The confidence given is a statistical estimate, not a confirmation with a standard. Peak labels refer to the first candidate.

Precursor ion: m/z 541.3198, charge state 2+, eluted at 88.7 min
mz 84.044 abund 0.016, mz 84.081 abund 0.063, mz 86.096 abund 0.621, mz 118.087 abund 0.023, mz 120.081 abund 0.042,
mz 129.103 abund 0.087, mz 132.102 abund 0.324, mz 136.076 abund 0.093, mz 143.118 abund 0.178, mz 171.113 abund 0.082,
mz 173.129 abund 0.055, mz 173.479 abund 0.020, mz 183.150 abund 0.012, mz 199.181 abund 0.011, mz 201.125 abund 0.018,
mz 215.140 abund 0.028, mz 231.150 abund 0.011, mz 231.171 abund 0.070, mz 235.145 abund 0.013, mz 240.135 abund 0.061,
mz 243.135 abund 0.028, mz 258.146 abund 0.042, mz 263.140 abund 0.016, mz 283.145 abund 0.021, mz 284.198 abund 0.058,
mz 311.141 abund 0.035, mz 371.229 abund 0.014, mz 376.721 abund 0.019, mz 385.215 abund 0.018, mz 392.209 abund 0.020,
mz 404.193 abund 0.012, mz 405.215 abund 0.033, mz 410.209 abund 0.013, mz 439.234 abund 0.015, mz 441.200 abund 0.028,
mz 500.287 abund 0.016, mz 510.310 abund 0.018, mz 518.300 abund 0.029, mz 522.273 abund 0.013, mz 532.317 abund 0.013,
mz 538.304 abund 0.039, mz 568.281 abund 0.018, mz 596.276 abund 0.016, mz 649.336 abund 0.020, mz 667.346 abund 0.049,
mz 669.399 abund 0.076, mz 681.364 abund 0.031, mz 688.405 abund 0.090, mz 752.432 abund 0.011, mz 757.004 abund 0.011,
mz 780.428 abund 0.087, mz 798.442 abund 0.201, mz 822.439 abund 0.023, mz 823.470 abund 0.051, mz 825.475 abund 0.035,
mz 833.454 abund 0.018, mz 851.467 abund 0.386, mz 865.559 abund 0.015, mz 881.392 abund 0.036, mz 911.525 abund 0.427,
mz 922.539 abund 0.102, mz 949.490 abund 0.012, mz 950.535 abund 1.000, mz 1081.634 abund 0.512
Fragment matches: y1 132.10, y2 231.17, y5 669.40, y6 798.44, y7 911.53, b2 171.11, b3 284.20, b6 688.41, b7 851.47, b8 950.54, y6-H2O 780.43, b7-H2O 833.45, a2 143.12, a7 823.47, a8 922.54, precursor-H2O++ 532.32, precursor 1081.63, internal-IE-CO 215.14, internal-YV-CO 235.15, internal-EK-H2O 240.14, internal-IE 243.14, internal-EK 258.15, internal-YV 263.14, internal-FY-CO 283.15, internal-FY 311.14, internal-IEK 371.23, internal-EKF 405.22, internal-FYV 410.21, internal-KFY 439.23, internal-IEKF 518.30, internal-KFYV 538.30, internal-EKFY 568.28, E-H2O immonium 84.04, K-NH3 immonium 84.08, L/I immonium 86.10, F immonium 120.08, Y immonium 136.08
Call: GLIEKFYVI, almost certain, 99%
Elemental formula: C54H84N10O13
Calculated mass: 1080.6219 Da
Backbone bonds with an ion: 6 of 8
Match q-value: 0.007
Source protein: M-phase inducer phosphatase 3 (CDC25C, P30307)
Residues: 320-328
Taxon: Homo sapiens
Measured neutral mass: 1080.625 Da
Order not shown by the fragments: G1-L2, K5-F6

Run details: Derived from Homo sapiens. Conditions of this sample: run type: fraction series; strain: SK-N-MC expressing HLA-A*02:01; material: cells; health: Ewing sarcoma; treatment: untreated; extract: HLA class I peptides (bb7.2 immunoprecipitation); fraction: 7. Protease: none. Tandem mass spectra were obtained on Orbitrap Fusion.